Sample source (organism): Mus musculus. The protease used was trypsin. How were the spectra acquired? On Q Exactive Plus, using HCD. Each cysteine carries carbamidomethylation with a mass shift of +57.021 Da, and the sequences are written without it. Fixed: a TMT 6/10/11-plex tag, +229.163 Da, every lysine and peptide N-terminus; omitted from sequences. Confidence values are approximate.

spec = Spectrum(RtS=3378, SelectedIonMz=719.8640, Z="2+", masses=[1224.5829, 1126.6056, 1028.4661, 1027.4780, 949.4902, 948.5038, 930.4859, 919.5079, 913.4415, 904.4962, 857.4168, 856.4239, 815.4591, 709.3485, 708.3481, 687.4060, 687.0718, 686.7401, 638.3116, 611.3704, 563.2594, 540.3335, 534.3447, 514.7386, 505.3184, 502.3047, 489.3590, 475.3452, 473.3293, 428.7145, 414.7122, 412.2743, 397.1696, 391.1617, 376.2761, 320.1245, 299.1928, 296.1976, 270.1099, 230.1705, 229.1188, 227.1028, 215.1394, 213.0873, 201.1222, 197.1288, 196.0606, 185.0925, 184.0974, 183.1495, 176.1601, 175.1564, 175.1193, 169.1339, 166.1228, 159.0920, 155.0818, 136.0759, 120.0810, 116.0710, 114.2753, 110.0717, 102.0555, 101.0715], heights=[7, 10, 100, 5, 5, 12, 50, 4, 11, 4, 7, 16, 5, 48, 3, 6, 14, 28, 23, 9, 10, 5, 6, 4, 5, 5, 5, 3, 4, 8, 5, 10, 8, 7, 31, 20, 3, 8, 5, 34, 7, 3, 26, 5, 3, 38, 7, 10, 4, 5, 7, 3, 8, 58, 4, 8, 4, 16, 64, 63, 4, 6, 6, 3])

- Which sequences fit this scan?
  - S[Phospho]IQAFGDPVVP (99%)

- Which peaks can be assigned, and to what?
  101.0715 Imm-Q
116.0710 y1
120.0810 Imm-F
185.0925 int(DP-CO)
197.1288 y2-H2O
213.0873 int(DP)
215.1394 y2
230.1705 cleaved tag
270.1099 int(GDP)
296.1976 y3-H2O
320.1245 int(FGD)
391.1617 int(AFGD)
397.1696 b1
412.2743 b2-H3PO4
540.3335 b3-H3PO4
611.3704 b4-H3PO4
638.3116 b3
709.3485 b4
815.4591 b6-H3PO4
856.4239 b5
913.4415 b6
930.4859 b7-H3PO4
1028.4661 b7
1126.6056 b9-H3PO4
1224.5829 b9

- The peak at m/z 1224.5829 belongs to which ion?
  m/z 1224.5829 represents b9, namely the first 9 residues (SIQAFGDPV), charge 1+.